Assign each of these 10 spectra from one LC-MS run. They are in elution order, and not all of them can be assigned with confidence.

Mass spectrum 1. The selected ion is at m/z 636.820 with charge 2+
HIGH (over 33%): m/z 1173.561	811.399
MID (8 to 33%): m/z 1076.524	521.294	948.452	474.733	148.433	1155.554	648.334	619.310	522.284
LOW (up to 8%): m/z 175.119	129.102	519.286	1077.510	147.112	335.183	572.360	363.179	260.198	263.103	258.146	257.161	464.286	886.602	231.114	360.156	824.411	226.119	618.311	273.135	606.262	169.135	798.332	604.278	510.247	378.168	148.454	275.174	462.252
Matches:
  VPGAHYE[Methyl]SAATR: long shot
Measured neutral mass: 1271.625 Da
Ions assigned: 175.119 y1 | 648.334 y6 | 811.399 y7 | 948.452 y8 | 474.733 y8 2+ | 510.247 y9 2+ | 1076.524 y10 | 1173.561 y11 | 462.252 b5 | 1155.554 y11-H2O | 169.135 a2 | 226.119 PGA internal | 363.179 PGAH internal

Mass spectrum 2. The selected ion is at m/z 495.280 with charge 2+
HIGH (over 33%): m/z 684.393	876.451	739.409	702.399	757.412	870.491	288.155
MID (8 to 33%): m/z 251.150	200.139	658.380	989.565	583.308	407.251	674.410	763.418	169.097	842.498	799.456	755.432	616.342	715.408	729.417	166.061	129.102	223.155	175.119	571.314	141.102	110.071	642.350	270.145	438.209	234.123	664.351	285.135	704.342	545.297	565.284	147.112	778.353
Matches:
  LHRPPTPAT: near certain
Mods: none
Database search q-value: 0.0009
Measured neutral mass: 988.545 Da
Order not shown by the fragments: L1-H2, P4-T6
Ions assigned: 288.155 y3 | 583.308 y6 | 739.409 y7 | 251.150 b2 | 407.251 b3 | 702.399 b6 | 799.456 b7 | 870.491 b8 | 270.145 y3-H2O | 684.393 b6-H2O | 223.155 a2 | 674.410 a6 | 842.498 a8 | 141.102 PA-CO internal | 169.097 PA internal | 110.071 immonium H

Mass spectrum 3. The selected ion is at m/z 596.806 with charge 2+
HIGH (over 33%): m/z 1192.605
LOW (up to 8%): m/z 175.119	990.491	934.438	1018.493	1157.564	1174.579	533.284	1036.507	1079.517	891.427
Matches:
  IQGANEAIAQR, carrying a sodium ion in place of a proton (+21.982 Da) at an undetermined site: toss-up
Measured neutral mass: 1191.597 Da
Ions assigned: 175.119 y1 | 1079.517 y10 | 1018.493 b10 | 934.438 y9-NH3 | 990.491 a10 | 1192.605 p

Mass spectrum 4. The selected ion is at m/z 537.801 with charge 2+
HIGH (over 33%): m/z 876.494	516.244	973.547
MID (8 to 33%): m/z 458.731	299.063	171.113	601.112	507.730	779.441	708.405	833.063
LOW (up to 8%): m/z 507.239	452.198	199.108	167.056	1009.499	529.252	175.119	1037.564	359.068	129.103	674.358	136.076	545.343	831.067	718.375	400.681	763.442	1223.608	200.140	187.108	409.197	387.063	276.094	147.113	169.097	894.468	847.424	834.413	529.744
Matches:
  TPPAYSLGIR: near certain
Mods: none
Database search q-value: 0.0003
Measured neutral mass: 1073.587 Da
Order not shown by the fragments: S6-I9
Ions assigned: 175.119 y1 | 545.343 y5 | 708.405 y6 | 779.441 y7 | 876.494 y8 | 973.547 y9 | 199.108 b2 | 171.113 a2 | 169.097 PA internal | 516.244 PPAYS internal | 136.076 immonium Y

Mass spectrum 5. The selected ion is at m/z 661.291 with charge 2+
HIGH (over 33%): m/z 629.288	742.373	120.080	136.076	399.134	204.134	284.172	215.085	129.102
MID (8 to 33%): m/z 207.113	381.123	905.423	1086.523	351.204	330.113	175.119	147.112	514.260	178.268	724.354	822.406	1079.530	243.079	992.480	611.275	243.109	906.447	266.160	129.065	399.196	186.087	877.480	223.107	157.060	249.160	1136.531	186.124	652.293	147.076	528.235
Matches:
  C[Pyro-carbamidomethyl]VSSYITEDHK: likely
Measured neutral mass: 1320.567 Da
Ions assigned: 147.112 y1 | 284.172 y2 | 399.196 y3 | 528.235 y4 | 629.288 y5 | 742.373 y6 | 905.423 y7 | 992.480 y8 | 243.079 b2 | 330.113 b3 | 129.102 y1-H2O | 266.160 y2-H2O | 611.275 y5-H2O | 724.354 y6-H2O | 399.134 b4-H2O | 215.085 a2 | 652.293 p-H2O 2+ | 136.076 immonium Y

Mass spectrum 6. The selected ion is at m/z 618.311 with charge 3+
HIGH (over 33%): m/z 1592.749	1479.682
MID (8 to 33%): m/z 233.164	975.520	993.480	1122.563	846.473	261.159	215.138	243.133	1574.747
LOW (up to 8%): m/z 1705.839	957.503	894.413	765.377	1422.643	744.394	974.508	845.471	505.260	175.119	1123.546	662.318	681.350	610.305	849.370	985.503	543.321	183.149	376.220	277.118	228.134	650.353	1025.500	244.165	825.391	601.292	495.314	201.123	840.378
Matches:
  FLLGTTNPQDSNPGTIR and a sodium ion in place of a proton (+21.982 Da), position not fixed by the fragments: toss-up
Measured neutral mass: 1851.911 Da
Ions assigned: 175.119 y1 | 543.321 y5 | 744.394 y7 | 1422.643 y13 | 1479.682 y14 | 1592.749 y15 | 1705.839 y16 | 261.159 b2 | 1574.747 y15-H2O | 233.164 a2 | 215.138 TI internal

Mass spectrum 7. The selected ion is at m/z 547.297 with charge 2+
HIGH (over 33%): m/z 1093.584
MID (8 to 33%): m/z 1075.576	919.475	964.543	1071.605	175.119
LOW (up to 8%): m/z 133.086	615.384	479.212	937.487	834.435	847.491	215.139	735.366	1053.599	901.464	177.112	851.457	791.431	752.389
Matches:
  EIVDLVLDR + a sodium ion in place of a proton (+21.982 Da) (site open): toss-up
  EIVDIVLDR with a sodium ion in place of a proton (+21.982 Da) (unlocalised): toss-up
Measured neutral mass: 1092.579 Da
Ions assigned (first sequence): 175.119 y1 | 615.384 y5 | 752.389 y6 | 851.457 y7 | 964.543 y8 | 479.212 b4 | 919.475 b8 | 735.366 y6-NH3 | 834.435 y7-NH3 | 901.464 b8-H2O | 215.139 a2 | 1093.584 p

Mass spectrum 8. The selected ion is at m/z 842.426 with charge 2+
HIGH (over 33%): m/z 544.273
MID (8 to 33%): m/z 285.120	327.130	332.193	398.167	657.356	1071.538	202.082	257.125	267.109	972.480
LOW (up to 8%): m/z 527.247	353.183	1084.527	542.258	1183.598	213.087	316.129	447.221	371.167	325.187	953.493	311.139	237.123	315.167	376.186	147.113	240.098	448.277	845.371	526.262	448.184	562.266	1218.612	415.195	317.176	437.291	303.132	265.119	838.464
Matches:
  QGALMVMN[Deamidated]NYLTSIK: very likely
Mods: deamidation on N8
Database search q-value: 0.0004
Measured neutral mass: 1682.837 Da
Order not shown by the fragments: Q1-A3, L4-M5, N9-L11, T12-I14
Ions assigned: 147.113 y1 | 448.277 y4 | 838.464 y7 | 953.493 y8 | 1084.527 y9 | 1183.598 y10 | 257.125 b3 | 240.098 b3-NH3 | 353.183 b4-NH3

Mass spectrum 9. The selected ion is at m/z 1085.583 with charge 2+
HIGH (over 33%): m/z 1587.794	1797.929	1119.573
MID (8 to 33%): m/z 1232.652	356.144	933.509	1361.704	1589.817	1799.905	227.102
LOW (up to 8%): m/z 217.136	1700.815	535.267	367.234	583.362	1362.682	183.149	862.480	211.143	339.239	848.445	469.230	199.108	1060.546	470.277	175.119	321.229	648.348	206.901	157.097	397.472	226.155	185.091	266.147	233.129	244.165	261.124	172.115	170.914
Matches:
  MLKPLPEEIGEATLLAM[Oxidation]QR[Methyl]: likely
Measured neutral mass: 2169.151 Da
Ions assigned: 535.267 y4 | 648.348 y5 | 862.480 y7 | 933.509 y8 | 1119.573 y10 | 1232.652 y11 | 1361.704 y12 | 1587.794 y14 | 1797.929 y16 | 470.277 b4 | 583.362 b5 | 217.136 a2 | 183.149 PL-CO internal | 199.108 PE-CO internal | 211.143 PL internal | 226.155 KP internal | 227.102 PE internal | 339.239 LKP internal | 356.144 PEE internal | 469.230 LPEE internal

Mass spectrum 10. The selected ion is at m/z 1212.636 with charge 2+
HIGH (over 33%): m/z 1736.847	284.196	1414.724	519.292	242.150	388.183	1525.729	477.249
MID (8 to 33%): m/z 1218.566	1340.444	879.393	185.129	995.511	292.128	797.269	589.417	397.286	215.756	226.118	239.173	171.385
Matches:
  LAVIQYPPQPVPELHSIYQTM: very likely
Mods: none
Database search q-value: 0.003
Measured neutral mass: 2423.257 Da
Order not shown by the fragments: L1-A2, Q5-Y6, P7-Q9, P10-V11, P12-L14, H15-M21
Ions assigned: 879.393 y7 | 1218.566 y10 | 1414.724 y12 | 1736.847 y15 | 185.129 b2 | 284.196 b3 | 397.286 b4 | 1525.729 y13-NH3 | 226.118 PQ internal | 242.150 IQ internal | 292.128 QY internal | 519.292 PPQPV internal

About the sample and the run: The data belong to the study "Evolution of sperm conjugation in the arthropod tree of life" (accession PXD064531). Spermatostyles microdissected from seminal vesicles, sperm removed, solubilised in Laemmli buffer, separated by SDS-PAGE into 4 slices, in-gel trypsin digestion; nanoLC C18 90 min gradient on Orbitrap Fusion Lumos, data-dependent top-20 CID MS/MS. Sample details: organism: Cuerna striata; material: spermatostyles (pooled from several males); extract: SDS-PAGE gel slice, in-gel tryptic digest; fraction: gel slice 3. The peptides result from digestion with trypsin. Recorded on Orbitrap Fusion Lumos.